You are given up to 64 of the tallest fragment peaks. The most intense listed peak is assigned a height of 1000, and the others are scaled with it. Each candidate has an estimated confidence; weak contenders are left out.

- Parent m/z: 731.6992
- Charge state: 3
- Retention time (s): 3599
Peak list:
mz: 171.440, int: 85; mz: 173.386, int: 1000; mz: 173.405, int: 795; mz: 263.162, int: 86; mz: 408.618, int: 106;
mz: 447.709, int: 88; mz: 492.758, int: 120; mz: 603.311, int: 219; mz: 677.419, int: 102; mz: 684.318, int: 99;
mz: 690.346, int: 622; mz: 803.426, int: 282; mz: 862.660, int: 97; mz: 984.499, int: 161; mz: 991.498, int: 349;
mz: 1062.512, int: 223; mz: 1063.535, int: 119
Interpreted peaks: 603.311: y5 | 690.346: y6 +S | 803.426: y7 +L | 991.498: y9 +GM | 1062.512: y10 +A | 984.499: b10
Peptide call: LNDASLAIDAFAGMLSAIEDR
Certainty: 90%
Other candidates: none found
Modified residues: none
Theoretical neutral mass: 2192.0783 Da
Mass error: -1.2 ppm
Explained intensity: 41%
Bond coverage: 6 of 20
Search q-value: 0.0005
Organism: Ferrimicrobium acidiphilum
Measured neutral mass: 2192.076 Da

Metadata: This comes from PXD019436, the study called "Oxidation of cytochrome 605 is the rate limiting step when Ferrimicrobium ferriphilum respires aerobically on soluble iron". The sample originates from Ferrimicrobium acidiphilum DSM 19497. The sample: run type: fraction series; strain: DSM 19497; material: cells; fraction: basic reverse phase fraction 03. Digestion was done with trypsin. Instrument and fragmentation method: Orbitrap Fusion, HCD.